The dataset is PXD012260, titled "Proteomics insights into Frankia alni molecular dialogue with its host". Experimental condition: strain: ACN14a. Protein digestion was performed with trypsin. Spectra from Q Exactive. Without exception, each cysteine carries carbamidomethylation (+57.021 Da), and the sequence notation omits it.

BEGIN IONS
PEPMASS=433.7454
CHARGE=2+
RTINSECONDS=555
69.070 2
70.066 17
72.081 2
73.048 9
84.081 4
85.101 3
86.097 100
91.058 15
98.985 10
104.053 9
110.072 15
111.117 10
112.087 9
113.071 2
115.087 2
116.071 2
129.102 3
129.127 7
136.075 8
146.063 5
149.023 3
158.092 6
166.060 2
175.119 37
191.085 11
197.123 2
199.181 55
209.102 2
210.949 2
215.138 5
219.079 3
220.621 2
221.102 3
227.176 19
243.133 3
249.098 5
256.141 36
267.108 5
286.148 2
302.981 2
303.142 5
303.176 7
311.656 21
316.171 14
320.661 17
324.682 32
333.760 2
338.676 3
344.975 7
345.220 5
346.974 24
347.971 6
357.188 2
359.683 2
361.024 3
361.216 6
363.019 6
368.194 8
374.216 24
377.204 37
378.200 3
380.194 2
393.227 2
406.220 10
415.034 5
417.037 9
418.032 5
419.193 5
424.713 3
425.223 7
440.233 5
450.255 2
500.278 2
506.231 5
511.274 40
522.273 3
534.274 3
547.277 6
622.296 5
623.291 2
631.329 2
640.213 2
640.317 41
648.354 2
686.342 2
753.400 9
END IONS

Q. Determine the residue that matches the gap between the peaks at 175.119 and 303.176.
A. A difference of 128.057 is observed; it matches glutamine (Q), residue mass 128.059.

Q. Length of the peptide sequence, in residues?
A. A total of 7 residues.

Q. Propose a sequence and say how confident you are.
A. ILEHAQR (confidence 0.99)

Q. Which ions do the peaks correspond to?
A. 86.097 -> imm. L/I; 110.072 -> imm. H; 112.087 -> imm. R-NH3; 158.092 -> y1-NH3; 175.119 -> y1; 199.181 -> a2; 209.102 -> int HA; 215.138 -> int LE-CO; 227.176 -> b2; 243.133 -> int LE; 249.098 -> int EH-H2O; 256.141 -> y4 2+; 267.108 -> int EH; 286.148 -> y2-NH3; 303.176 -> y2; 311.656 -> y5-H2O 2+; 320.661 -> y5 2+; 357.188 -> y3-NH3; 368.194 -> y6-H2O 2+; 374.216 -> y3; 377.204 -> y6 2+; 380.194 -> int LEH; 511.274 -> y4; 623.291 -> y5-NH3; 640.317 -> y5; 753.400 -> y6